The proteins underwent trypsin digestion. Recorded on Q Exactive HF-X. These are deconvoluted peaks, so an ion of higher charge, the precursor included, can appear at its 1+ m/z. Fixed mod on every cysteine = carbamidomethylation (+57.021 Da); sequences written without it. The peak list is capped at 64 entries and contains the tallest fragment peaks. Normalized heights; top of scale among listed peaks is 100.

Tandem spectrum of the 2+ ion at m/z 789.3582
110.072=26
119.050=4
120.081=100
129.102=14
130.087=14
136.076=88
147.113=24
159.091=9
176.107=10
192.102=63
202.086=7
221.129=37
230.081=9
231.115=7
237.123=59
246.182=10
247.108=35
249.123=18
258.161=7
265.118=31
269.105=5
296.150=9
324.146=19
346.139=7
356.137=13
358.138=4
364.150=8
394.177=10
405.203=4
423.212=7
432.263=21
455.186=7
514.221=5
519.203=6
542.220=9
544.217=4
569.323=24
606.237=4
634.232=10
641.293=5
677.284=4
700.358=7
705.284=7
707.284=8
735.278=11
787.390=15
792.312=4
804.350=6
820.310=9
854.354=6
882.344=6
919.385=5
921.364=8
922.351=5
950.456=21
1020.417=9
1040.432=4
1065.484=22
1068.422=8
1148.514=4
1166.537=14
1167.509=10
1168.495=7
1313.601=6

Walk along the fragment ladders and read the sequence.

A neutral mass of 1576.702 Da follows from the precursor at m/z 789.3582 with charge 2+.

y series, read from the C-terminus, starting from water plus a proton (19.018):
y1 147.113: +128.095 = K
y2 246.182: +99.069 = V
y3 432.263: +186.081 = W
y4 569.323: +137.060 = H
y6 787.390: +218.067 = perhaps A + M(+15.99), or M + S (order unknown)
y7 950.456: +163.066 = Y
y8 1065.484: +115.028 = D
y9 1166.537: +101.053 = T
y10 1313.601: +147.064 = F
Step from the final y ion to the whole peptide (MH+): 264.11 = perhaps T + Y (order unknown)

These singly charged ions give only part of the sequence: [264.11 Da]FTDY[218.067 Da]HWVK.

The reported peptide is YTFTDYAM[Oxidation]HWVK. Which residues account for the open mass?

264.11 Da is YT, whose residues add up to 264.111.
218.067 Da is AM[Oxidation], whose residues add up to 218.073.
The whole peptide comes to 1576.702 Da, against 1576.702 measured.

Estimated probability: 99%
Interpreted peaks: 110.072: immonium H | 120.081: immonium F | 129.102: y1-H2O+ | 130.087: y1-NH3+ | 136.076: immonium Y | 147.113: y1+ | 159.091: immonium W | 221.129: int. TF-CO | 231.115: int. TF-H2O | 237.123: a2+ | 246.182: y2+ | 247.108: b2-H2O+ | 249.123: int. TF | 265.118: b2+ | 296.150: int. HW-CO | 324.146: int. HW | 346.139: int. FTD-H2O | 356.137: int. AM[Oxidation]H | 364.150: int. FTD | 394.177: b3-H2O+ | 423.212: int. HWV | 432.263: y3+ | 519.203: int. YAM[Oxidation]H | 542.220: int. AM[Oxidation]HW | 569.323: y4+ | 787.390: y6+ | 950.456: y7+ | 1065.484: y8+ | 1148.514: y9-H2O+ | 1166.537: y9+ | 1313.601: y10+